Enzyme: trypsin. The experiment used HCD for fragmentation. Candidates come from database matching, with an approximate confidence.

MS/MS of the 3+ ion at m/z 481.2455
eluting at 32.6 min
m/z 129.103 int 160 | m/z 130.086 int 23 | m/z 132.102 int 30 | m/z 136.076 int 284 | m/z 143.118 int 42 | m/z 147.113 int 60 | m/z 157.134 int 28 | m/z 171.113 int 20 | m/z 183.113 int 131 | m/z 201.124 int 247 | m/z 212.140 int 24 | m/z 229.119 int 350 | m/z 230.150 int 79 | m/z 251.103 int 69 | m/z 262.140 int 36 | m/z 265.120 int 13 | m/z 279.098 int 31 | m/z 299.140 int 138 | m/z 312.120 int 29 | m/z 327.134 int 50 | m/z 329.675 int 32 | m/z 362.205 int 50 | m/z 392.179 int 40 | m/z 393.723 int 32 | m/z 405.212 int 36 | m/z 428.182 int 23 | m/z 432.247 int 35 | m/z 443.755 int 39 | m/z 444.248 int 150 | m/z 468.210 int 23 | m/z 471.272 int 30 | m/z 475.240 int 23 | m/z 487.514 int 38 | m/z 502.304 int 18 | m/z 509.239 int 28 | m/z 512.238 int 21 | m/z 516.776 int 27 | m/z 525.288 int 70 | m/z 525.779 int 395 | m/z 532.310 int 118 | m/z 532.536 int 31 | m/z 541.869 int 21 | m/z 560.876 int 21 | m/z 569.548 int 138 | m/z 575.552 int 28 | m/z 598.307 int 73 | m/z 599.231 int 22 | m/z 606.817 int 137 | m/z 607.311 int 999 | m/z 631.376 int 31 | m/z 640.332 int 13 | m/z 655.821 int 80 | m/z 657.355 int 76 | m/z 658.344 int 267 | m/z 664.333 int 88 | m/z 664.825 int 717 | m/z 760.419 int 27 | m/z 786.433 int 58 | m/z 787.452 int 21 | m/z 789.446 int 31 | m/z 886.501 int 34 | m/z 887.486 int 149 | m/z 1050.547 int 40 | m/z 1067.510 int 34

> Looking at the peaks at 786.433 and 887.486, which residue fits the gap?
Taking the difference yields 101.053, in agreement with threonine (T), residue mass 101.048.

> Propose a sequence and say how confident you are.
LDYYTKPQ(+0.98)GLDK (very high, 99%)

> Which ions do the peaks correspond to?
129.103 is y1-18, 130.086 is y1-17, 136.076 is imm Y, 143.118 is internal GL-28, 147.113 is y1, 171.113 is internal GL, 201.124 is a2, 212.140 is internal TK-18, 229.119 is b2, 230.150 is internal TK, 251.103 is internal DY-28, 262.140 is y2, 265.120 is internal YT, 279.098 is internal DY, 299.140 is internal YY-28, 327.134 is internal YY, 329.675 is y6^2+, 392.179 is b3, 393.723 is y7^2+, 405.212 is y10^3+, 428.182 is internal YYT, 432.247 is y4, 444.248 is y8^2+, 475.240 is precursor-18^3+, 512.238 is internal PQ(+0.98)GLD, 516.776 is y9-18^2+, 525.779 is y9^2+, 598.307 is y10-18^2+, 607.311 is y10^2+, 640.332 is y6-18, 655.821 is y11-18^2+, 658.344 is y6, 664.825 is y11^2+, 786.433 is y7, 887.486 is y8, 1050.547 is y9, 1067.510 is b9